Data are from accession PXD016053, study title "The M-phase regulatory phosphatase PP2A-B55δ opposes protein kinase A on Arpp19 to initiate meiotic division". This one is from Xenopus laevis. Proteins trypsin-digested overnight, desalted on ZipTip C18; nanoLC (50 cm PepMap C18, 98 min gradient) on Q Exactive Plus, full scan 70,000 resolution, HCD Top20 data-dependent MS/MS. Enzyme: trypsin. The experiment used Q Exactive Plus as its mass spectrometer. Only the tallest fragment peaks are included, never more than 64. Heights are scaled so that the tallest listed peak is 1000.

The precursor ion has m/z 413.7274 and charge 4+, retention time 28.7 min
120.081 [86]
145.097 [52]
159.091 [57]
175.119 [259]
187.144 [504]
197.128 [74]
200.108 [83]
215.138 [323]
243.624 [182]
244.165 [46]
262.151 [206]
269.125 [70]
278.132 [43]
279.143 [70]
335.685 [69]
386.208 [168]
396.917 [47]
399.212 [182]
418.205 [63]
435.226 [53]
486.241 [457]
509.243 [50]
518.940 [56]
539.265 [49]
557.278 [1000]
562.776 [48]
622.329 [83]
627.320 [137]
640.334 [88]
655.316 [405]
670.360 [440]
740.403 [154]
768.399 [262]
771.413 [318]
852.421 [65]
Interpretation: IERPGSQITLASHSR, probability 99%
PTMs: none; Elemental formula: C69H118N24O23; Calculated mass: 1650.8802 Da; Share of listed intensity explained: 70%; Bonds covered: 9 of 14; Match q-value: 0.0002; Order not fixed by the main ion series: I1-S6
Fragment annotation: y1 at 175.119; y3 2+ at 200.108; a2 at 215.138; y4 2+ at 243.624; y2 at 262.151; y5 2+ at 279.143; y6 2+ at 335.685; y7 2+ at 386.208; y3 at 399.212; y4 at 486.241; y5-H2O at 539.265; y5 at 557.278; b6-H2O at 622.329; b6 at 640.334; y6 at 670.360; a7 at 740.403; b7 at 768.399; y7 at 771.413